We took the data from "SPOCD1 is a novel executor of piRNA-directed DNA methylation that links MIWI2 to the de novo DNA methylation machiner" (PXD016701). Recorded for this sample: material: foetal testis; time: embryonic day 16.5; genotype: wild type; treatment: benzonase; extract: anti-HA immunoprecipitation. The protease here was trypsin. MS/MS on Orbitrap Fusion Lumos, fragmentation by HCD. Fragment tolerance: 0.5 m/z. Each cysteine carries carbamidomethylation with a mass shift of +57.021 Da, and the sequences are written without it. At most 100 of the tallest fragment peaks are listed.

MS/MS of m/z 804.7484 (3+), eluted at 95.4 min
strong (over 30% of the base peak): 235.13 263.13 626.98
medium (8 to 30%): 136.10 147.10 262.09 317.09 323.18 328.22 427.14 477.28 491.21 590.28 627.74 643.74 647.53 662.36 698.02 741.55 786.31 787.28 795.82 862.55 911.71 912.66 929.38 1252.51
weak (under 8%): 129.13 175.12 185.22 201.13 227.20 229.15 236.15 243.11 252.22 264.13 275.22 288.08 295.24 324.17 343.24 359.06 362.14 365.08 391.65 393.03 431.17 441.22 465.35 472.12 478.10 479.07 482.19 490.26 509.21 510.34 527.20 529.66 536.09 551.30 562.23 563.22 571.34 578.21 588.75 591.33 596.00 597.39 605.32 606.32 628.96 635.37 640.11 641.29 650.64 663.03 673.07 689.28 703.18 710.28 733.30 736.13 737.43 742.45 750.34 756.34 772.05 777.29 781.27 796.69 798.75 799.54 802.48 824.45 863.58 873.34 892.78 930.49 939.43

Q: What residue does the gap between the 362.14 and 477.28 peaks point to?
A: For a gap of 115.14, the match is aspartate (D), with residue mass 115.03.

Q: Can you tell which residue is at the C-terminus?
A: The residue is arginine (R).

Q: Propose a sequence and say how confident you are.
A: YVVDIVIESAAPPEPVKDGEER
Confidence: 99%

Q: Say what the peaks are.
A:
m/z 626.98: y11 2+
m/z 235.13: a2
m/z 263.13: b2
m/z 862.55: y16 2+
m/z 477.28: b4
m/z 136.10: imm. Y
m/z 741.55: y14 2+
m/z 590.28: b5
m/z 662.36: y12 2+
m/z 929.38: y8
m/z 1252.51: y11
m/z 698.02: y13 2+
m/z 490.26: y4
m/z 478.10: b4 isotope
m/z 591.33: b5 isotope
m/z 733.30: y6
m/z 175.12: y1
m/z 605.32: y5
m/z 802.48: b7
m/z 362.14: b3
m/z 930.49: y8 isotope

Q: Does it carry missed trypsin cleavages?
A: 1; cleavage was missed after K17.

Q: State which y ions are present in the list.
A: y1, y4, y5, y6, y8, y11, y12, y13, y14 and y16.

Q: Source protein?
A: S phase cyclin A-associated protein in the ER (Scaper, F8VQ70), residues 843 to 864.